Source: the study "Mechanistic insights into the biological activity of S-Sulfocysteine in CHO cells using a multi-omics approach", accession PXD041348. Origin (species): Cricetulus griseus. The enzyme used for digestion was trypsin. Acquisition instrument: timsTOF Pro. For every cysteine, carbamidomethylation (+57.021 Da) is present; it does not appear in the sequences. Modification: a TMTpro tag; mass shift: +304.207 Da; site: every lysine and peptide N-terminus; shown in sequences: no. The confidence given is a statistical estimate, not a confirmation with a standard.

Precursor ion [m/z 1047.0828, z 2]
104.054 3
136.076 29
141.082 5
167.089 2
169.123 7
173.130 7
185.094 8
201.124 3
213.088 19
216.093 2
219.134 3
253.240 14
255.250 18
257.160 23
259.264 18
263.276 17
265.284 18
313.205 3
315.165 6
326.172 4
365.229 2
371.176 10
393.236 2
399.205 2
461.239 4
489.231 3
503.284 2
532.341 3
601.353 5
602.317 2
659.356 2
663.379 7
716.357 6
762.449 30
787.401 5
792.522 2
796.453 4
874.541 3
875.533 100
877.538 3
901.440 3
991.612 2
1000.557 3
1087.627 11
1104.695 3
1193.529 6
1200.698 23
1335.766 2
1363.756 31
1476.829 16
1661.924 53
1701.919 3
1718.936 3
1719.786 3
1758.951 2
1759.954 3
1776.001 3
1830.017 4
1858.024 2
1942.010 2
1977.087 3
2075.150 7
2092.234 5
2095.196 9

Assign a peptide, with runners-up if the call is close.
1) NIMVIPDLYLNAGGVTV (confidence 99%)

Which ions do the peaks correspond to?
imm M = 104.054, imm Y = 136.076, int. PD-CO = 185.094, y2-H2O = 201.124, int. PD = 213.088, y2 = 219.134, int. GGVT = 315.165, int. IPD = 326.172, int. PDLY = 489.231, y6 = 503.284, b2 = 532.341, int. PDLYL = 602.317, b3 = 663.379, int. PDLYLN = 716.357, b4 = 762.449, b5 = 875.533, b7 = 1087.627, b8 = 1200.698, a9 = 1335.766, b9 = 1363.756, b10 = 1476.829, b12 = 1661.924, b13-NH3 = 1701.919, b13 = 1718.936, b14-NH3 = 1758.951, b14-NH3 M+1 = 1759.954, b15-NH3 = 1858.024

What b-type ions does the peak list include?
b2, b3, b4, b5, b7, b8, b9, b10, b12 and b13.

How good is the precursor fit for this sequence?
m/z calculated: 1047.0854. Resulting error: -2.5 ppm.

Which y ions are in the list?
y2 and y6.

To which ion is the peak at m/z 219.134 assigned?
mz=219.134; ion=y2; description=the last 2 residues (TV), charge 1+